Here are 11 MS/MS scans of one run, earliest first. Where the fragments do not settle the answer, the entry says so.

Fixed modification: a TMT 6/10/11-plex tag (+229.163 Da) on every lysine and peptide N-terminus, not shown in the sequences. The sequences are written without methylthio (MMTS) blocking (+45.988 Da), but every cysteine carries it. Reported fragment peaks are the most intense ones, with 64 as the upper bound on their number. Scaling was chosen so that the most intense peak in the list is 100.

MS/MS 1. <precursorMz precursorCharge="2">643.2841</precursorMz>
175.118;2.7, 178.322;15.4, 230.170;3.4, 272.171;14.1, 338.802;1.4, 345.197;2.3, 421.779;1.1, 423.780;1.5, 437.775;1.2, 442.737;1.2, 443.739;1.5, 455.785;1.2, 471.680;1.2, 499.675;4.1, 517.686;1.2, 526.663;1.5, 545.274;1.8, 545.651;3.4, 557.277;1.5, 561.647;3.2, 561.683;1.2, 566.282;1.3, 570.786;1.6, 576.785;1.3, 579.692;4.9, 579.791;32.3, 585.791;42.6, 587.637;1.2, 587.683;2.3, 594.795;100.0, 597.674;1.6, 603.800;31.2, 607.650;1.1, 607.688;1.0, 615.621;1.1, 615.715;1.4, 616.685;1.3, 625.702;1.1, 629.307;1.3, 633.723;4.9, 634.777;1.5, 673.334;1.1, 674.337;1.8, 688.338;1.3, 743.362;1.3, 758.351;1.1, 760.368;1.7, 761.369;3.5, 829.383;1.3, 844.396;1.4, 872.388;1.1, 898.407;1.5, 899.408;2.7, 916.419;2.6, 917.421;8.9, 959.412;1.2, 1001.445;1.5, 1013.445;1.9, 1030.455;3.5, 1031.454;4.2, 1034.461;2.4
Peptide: DAEQSSS[+79.9663]PR [70%] / DAEQSS[+79.9663]SPR [20%]
The peaks do not settle the modification site.
Source protein: Nuclear factor 1 C-type (Nfic, P70255) | Precursor neutral mass: 1284.554 Da
Peak assignments, taking the likeliest candidate:
y1: 175.118
y2: 272.171
b1: 345.197
b3: 545.274
b4: 673.334
b5: 760.368
b6-H2O: 829.383
b7-H3PO4: 916.419
cleaved tag: 230.170

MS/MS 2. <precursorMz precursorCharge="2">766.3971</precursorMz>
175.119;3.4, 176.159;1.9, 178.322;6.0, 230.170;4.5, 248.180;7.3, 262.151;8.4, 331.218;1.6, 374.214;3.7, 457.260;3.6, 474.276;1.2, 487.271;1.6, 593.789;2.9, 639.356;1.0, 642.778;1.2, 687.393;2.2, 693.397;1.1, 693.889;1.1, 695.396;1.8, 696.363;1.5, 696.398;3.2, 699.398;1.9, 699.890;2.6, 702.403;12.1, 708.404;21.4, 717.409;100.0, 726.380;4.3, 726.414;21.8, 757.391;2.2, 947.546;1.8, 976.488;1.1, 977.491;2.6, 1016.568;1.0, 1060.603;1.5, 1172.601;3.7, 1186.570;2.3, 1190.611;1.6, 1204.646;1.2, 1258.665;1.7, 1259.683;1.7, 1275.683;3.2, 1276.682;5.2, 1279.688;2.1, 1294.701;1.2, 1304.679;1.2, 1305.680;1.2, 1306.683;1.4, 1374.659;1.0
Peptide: TSS[+79.9663]KSEAGAR [75%] / TS[+79.9663]SKSEAGAR [20%]
The peaks do not settle the modification site.
Source protein: 7SK snRNA methylphosphate capping enzyme (Mepce, Q8K3A9) | Precursor neutral mass: 1530.780 Da
Peak assignments, taking the likeliest candidate:
y1: 175.119
y4: 374.214
y7: 947.546
y7++: 474.276
b1: 331.218
y8-H3PO4: 1016.568
b3-H3PO4: 487.271
b6-H3PO4: 1060.603
precursor-H3PO4++: 717.409
precursor-H2O++: 757.391
cleaved tag: 230.170

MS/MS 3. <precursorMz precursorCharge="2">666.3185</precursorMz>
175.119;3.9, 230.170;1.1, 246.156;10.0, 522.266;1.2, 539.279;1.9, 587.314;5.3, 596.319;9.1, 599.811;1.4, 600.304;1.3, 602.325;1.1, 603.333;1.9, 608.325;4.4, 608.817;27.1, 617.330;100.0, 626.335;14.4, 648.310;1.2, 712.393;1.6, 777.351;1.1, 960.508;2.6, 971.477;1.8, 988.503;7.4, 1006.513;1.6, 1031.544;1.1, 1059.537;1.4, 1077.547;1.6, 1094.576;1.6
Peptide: AREGS[+79.9663]FEAR [99%]
Elemental formula: C50[13C]4H88N16[15N]O20P | Precursor error: -0.7 ppm | Source protein: 1-phosphatidylinositol 4,5-bisphosphate phosphodiesterase gamma-1 (Plcg1, Q62077) | Precursor neutral mass: 1330.622 Da
Peak assignments:
y1: 175.119
y2: 246.156
y4: 522.266
y6-H3PO4: 648.310
y7-H3PO4: 777.351
b4-NH3: 626.335
b5-H3PO4: 712.393
b7-H3PO4: 988.503
b8-H3PO4: 1059.537
precursor-H3PO4++: 617.330
cleaved tag: 230.170

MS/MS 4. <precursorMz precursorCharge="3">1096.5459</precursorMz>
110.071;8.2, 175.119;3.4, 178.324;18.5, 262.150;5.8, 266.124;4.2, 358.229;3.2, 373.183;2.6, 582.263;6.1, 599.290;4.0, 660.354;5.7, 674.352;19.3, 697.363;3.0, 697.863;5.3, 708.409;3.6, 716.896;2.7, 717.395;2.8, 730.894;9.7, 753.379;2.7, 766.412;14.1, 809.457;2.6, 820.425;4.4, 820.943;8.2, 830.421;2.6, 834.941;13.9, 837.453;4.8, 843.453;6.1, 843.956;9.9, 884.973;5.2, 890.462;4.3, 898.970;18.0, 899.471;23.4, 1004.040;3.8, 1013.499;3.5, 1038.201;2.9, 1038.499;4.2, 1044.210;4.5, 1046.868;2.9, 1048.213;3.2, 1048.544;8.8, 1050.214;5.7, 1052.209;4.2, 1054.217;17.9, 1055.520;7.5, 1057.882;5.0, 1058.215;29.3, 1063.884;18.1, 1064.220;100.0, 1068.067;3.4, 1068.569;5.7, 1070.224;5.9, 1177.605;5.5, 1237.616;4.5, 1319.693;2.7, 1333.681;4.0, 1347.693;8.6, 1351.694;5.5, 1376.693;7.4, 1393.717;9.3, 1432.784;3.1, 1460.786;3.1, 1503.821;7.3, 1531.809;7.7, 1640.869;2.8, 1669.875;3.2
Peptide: QGHREPVQGEIAHQPLQPTGPS[+79.9663]SRESR [40%] / QGHREPVQGEIAHQPLQPTGPSS[+79.9663]RESR [30%] / QGHREPVQGEIAHQPLQPT[+79.9663]GPSSRESR [15%] / QGHREPVQGEIAHQPLQPTGPSSRES[+79.9663]R [10%]
The peaks do not settle the modification site.
Source protein: Histidine-rich calcium-binding protein (Hrc, Q9WVE4) | Precursor neutral mass: 3286.616 Da
Peak assignments, taking the likeliest candidate:
y1: 175.119
y2: 262.150
b1: 358.229
b4: 708.409
b5: 837.453
b10: 1347.693
b10++: 674.352
b11: 1460.786
b11++: 730.894
b12: 1531.809
b12++: 766.412
b13++: 834.941
b14++: 898.970
b16++: 1004.040
b17++: 1068.067
y3-H2O: 373.183
y10-H3PO4: 1055.520
y13-H3PO4: 1393.717
y13-H3PO4++: 697.363
b5-NH3: 820.425
b14-NH3++: 890.462
a5: 809.457
a10: 1319.693
a11: 1432.784
a12: 1503.821
precursor-H3PO4+++: 1063.884
Imm-H: 110.071
b14++ M+1: 899.471
b17++ M+1: 1068.569

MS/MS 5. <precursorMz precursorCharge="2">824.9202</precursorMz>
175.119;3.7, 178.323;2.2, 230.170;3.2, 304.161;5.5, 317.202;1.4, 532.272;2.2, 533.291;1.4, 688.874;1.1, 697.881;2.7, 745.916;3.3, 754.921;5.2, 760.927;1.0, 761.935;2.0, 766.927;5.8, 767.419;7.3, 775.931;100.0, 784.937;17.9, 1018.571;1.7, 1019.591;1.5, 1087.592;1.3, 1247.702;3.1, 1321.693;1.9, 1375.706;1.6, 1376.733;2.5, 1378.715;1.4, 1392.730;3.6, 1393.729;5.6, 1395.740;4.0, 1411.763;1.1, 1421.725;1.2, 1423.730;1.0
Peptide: SFS[+79.9663]KEVEER [98%]
Elemental formula: C63[13C]8H116N15[15N]2O25P | Precursor error: -1.0 ppm | Source protein: Eukaryotic translation initiation factor 4 gamma 1 (Eif4g1, Q6NZJ6) | Precursor neutral mass: 1647.826 Da
Peak assignments:
y1: 175.119
y2: 304.161
y4: 532.272
y6: 1018.571
b1: 317.202
y7-H3PO4: 1087.592
b3-H3PO4: 533.291
b5-H3PO4: 1019.591
b7-H3PO4: 1247.702
b8-H3PO4: 1376.733
b8-H3PO4++: 688.874
precursor-H3PO4++: 775.931
cleaved tag: 230.170

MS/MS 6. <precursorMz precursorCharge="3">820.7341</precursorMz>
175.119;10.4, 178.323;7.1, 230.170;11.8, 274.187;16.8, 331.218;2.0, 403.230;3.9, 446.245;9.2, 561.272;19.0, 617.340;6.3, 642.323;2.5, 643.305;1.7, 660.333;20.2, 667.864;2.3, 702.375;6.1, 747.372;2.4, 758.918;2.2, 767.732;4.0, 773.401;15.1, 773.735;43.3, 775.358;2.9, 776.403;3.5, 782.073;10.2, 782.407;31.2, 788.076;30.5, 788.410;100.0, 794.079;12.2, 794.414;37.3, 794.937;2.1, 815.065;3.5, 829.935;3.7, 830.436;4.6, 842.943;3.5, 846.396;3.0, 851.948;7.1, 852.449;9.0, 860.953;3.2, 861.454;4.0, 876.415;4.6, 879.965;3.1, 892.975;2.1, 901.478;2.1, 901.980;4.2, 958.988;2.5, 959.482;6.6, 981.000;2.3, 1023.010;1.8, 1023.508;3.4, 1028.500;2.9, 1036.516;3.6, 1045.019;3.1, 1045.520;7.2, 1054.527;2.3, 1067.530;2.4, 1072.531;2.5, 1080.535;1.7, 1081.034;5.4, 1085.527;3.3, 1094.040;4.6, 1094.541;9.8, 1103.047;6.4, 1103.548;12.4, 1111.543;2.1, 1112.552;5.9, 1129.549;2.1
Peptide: TDDVSEKTS[+79.9663]LADQEEVR [98%]
Elemental formula: C93[13C]8H169N24[15N]2O42P | Precursor error: -1.2 ppm | Source protein: Phospholipid-transporting ATPase IA (Atp8a1, P70704) | Precursor neutral mass: 2459.180 Da
Peak assignments:
y1: 175.119
y2: 274.187
y3: 403.230
y6: 775.358
y7: 846.396
y8: 959.482
b1: 331.218
b2: 446.245
b3: 561.272
b5: 747.372
b6: 876.415
b7++: 617.340
b8++: 667.864
y5-NH3: 643.305
y9-H3PO4: 1028.500
y10-H3PO4: 1129.549
y14-H3PO4++: 901.478
y15-H3PO4++: 958.988
b9-H3PO4++: 702.375
b10-H3PO4++: 758.918
b12-H3PO4++: 851.948
b15-H3PO4++: 1045.019
precursor-H3PO4+++: 788.076
precursor-NH3+++: 815.065
cleaved tag: 230.170
b12-H3PO4++ M+1: 852.449
y14-H3PO4++ M+1: 901.980
b15-H3PO4++ M+1: 1045.520

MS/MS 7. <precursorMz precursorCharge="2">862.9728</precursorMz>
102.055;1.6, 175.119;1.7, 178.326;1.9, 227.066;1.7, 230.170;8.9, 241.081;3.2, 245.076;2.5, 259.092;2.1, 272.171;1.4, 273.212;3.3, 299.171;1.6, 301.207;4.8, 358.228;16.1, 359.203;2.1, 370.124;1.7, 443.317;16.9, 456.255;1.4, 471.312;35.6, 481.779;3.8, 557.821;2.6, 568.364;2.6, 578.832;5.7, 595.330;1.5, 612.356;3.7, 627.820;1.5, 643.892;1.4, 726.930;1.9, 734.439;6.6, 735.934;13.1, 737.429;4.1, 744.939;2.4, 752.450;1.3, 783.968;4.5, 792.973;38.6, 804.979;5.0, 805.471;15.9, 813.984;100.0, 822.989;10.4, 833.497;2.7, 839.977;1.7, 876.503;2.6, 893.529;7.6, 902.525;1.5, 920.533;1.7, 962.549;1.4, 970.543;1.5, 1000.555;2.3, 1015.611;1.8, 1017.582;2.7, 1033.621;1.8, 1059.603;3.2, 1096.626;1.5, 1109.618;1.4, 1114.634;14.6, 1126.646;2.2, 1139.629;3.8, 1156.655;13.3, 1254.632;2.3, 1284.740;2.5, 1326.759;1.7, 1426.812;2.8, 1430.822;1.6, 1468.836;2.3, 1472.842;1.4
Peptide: AGLPPS[+79.9663]PALPRPSR [99%]
Elemental formula: C71[13C]4H127N21[15N]O22P | Precursor error: -1.6 ppm | Source protein: Synaptopodin (Synpo, Q8CC35) | Precursor neutral mass: 1723.931 Da
Peak assignments:
y1: 175.119
y3: 359.203
y5: 612.356
y8: 893.529
y11: 1254.632
y11++: 627.820
b1: 301.207
b2: 358.228
b3: 471.312
b4: 568.364
y5-NH3: 595.330
y8-NH3: 876.503
y9-H3PO4: 962.549
y9-H3PO4++: 481.779
y10-H3PO4: 1059.603
y11-H3PO4: 1156.655
y11-H3PO4++: 578.832
y13-H3PO4: 1326.759
b6-H3PO4: 734.439
b8-H3PO4: 902.525
b9-H3PO4: 1015.611
b13-H3PO4++: 726.930
a1: 273.212
a3: 443.317
precursor-H3PO4++: 813.984
cleaved tag: 230.170

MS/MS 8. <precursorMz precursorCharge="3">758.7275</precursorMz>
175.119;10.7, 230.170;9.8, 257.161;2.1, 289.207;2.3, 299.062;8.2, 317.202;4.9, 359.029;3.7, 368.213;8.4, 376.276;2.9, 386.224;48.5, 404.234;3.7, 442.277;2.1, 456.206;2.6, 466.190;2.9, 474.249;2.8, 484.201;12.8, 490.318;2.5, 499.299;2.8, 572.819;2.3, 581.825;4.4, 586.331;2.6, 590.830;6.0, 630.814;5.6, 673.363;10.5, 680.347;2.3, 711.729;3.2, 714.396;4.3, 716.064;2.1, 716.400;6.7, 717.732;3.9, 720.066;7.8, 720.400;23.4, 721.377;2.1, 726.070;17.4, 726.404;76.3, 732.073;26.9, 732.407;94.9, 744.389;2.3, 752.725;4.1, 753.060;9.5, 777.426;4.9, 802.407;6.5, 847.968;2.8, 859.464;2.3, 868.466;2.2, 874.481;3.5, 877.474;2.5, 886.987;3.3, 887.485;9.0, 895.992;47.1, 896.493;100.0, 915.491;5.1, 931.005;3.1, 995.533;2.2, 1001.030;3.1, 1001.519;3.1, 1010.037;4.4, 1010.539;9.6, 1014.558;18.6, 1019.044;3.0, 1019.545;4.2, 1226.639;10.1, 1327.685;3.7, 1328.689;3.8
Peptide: SS[+79.9663]PPLRTPDVLESSGPAVR [99%]
Elemental formula: C92[13C]4H162N26[15N]O34P | Precursor error: -0.6 ppm | Source protein: Ribosomal protein S6 kinase alpha-4 (Rps6ka4, Q9Z2B9) | Precursor neutral mass: 2273.161 Da
Peak assignments:
y1: 175.119
y4: 442.277
y5: 499.299
y6: 586.331
y7: 673.363
y8: 802.407
y9: 915.491
y10: 1014.558
y12: 1226.639
y13: 1327.685
y17++: 895.992
b1: 317.202
b2: 484.201
b6++: 474.249
b9++: 630.814
b10++: 680.347
y2-NH3: 257.161
y17-H2O++: 886.987
y17-NH3++: 887.485
b2-H3PO4: 386.224
b2-H2O: 466.190
b9-H3PO4++: 581.825
a1: 289.207
a2: 456.206
precursor-H3PO4+++: 726.070
precursor-H2O+++: 752.725
precursor-NH3+++: 753.060
cleaved tag: 230.170
y17++ M+1: 896.493
y13 M+1: 1328.689

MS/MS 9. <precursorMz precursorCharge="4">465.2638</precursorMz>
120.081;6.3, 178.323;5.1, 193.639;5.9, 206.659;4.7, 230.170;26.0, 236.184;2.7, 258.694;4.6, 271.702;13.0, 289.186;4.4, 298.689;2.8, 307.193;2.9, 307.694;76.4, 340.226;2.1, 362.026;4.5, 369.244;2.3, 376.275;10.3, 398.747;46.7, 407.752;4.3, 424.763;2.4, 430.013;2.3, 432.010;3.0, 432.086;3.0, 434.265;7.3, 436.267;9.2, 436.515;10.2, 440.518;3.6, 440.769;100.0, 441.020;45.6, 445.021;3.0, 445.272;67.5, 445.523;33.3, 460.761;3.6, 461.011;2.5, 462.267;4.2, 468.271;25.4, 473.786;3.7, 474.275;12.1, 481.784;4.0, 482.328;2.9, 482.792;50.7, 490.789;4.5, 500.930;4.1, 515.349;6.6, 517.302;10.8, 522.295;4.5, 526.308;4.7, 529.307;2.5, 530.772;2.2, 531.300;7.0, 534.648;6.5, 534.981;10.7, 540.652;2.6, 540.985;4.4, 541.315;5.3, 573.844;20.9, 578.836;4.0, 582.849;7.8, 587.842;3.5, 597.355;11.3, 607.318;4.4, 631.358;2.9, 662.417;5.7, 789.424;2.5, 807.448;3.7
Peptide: RIDIS[+79.9663]PSTFRK [99%]
Elemental formula: C74[13C]8H139N20[15N]2O24P | Precursor error: -1.0 ppm | Source protein: Thyroid hormone receptor-associated protein 3 (Thrap3, Q569Z6) | Precursor neutral mass: 1857.026 Da
Peak assignments:
y1: 376.275
y3++: 340.226
y5++: 434.265
y6++: 482.792
b1++: 193.639
b3++: 307.694
y2-NH3: 515.349
y3-NH3: 662.417
y6-H2O++: 473.786
y6-NH3++: 474.275
y7-H3PO4++: 517.302
y8-H3PO4++: 573.844
y9-H3PO4++: 631.358
b2-NH3: 482.328
b3-NH3: 597.355
b3-H2O++: 298.689
b5-H3PO4++: 398.747
b7-H3PO4++: 490.789
b7-H2O++: 530.772
b8-H3PO4++: 541.315
precursor-H3PO4++++: 440.769
precursor-H2O++++: 460.761
precursor-NH3++++: 461.011
Imm-F: 120.081
cleaved tag: 230.170
precursor-H3PO4++++ M+1: 441.020

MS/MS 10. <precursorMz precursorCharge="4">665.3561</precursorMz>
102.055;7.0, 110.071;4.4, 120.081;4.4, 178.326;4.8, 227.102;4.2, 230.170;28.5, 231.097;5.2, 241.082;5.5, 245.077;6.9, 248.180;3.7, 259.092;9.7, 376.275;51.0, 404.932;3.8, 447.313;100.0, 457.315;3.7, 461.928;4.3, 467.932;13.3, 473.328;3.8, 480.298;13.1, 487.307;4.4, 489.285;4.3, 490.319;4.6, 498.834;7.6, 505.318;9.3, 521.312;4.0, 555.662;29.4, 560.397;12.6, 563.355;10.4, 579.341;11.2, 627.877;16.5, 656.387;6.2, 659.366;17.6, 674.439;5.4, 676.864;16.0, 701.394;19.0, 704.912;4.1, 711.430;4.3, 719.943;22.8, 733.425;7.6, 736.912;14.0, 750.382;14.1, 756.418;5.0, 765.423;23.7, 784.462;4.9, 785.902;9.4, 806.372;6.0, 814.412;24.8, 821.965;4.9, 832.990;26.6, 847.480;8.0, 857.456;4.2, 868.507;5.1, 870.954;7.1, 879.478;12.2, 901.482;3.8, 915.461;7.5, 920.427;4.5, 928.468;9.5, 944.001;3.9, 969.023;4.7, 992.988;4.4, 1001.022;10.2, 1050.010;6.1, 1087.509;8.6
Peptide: VKNLT[+79.9663]EEM[+15.9949]AGLDENIAK [99%]
Elemental formula: C103[13C]12H196N24[15N]3O39PS | Precursor error: -0.1 ppm | Precursor neutral mass: 2657.395 Da
Peak assignments:
y1: 376.275
y2: 447.313
y3: 560.397
y4: 674.439
b4++: 457.315
b7++: 676.864
b8++: 750.382
b9++: 785.902
b10++: 814.412
b11++: 870.954
b12++: 928.468
b13++: 992.988
b14++: 1050.010
y6-NH3: 901.482
b5-H3PO4++: 498.834
b6-H3PO4++: 563.355
b7-H3PO4++: 627.877
b8-H3PO4++: 701.394
b9-H3PO4++: 736.912
b10-H3PO4++: 765.423
b11-H3PO4++: 821.965
b12-H3PO4++: 879.478
b13-H3PO4++: 944.001
b14-H3PO4++: 1001.022
EE-CO internal: 231.097
EE-H2O internal: 241.082
DE internal: 245.077
EE internal: 259.092
Imm-E: 102.055
cleaved tag: 230.170

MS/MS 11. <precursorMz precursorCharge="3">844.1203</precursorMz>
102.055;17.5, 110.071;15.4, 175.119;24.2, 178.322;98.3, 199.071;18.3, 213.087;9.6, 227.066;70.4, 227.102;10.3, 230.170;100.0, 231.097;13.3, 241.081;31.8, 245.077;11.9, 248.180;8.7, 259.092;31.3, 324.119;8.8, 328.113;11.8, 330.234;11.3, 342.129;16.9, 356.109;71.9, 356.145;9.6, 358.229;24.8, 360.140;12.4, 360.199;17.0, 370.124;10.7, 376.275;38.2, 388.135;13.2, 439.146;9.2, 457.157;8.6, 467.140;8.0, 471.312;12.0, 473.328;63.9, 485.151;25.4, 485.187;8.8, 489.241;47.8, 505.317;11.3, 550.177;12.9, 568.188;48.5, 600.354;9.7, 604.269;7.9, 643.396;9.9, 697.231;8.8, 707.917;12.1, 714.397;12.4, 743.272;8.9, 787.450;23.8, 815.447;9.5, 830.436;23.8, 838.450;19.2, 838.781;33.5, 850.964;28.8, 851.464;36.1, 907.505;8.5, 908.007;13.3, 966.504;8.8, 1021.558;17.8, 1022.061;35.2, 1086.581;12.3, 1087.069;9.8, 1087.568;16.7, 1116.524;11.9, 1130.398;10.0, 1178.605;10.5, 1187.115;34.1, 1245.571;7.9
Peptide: QIENTLKEGNDILDEANR [99%]
Elemental formula: C101[13C]8H182N28[15N]2O38 | Precursor error: -2.0 ppm | Source protein: Laminin subunit alpha-2 (Lama2, Q60675) | Precursor neutral mass: 2529.339 Da
Peak assignments:
y1: 175.119
y3: 360.199
y4: 489.241
y5: 604.269
y7: 830.436
y10: 1116.524
y11: 1245.571
y17++: 1087.069
b1: 358.229
b2: 471.312
b3: 600.354
b4: 714.397
b5: 815.447
b7++: 643.396
b8++: 707.917
b11++: 850.964
b12++: 907.505
b14++: 1021.558
a1: 330.234
a5: 787.450
precursor-NH3+++: 838.450
Imm-E: 102.055
cleaved tag: 230.170
precursor-NH3+++ M+1: 838.781
b11++ M+1: 851.464
b12++ M+1: 908.007
b14++ M+1: 1022.061
y17++ M+1: 1087.568

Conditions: The sample was prepared from Mus musculus. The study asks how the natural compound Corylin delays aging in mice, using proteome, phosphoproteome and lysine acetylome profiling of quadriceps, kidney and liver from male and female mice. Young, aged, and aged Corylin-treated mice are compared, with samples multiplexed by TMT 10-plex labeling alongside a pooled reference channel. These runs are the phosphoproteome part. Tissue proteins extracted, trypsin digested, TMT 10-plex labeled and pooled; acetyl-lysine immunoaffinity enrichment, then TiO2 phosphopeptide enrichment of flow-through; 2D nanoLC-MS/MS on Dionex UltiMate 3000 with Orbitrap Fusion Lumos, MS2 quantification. The sample: strain: C57BL/6J; material: quadriceps muscle; extract: TiO2 phosphopeptide enrichment (acetyl-lysine flow-through); sex: female; mixed groups: young, aged, aged + Corylin, pooled reference. The enzyme used for digestion was trypsin. Recorded on Orbitrap Fusion Lumos.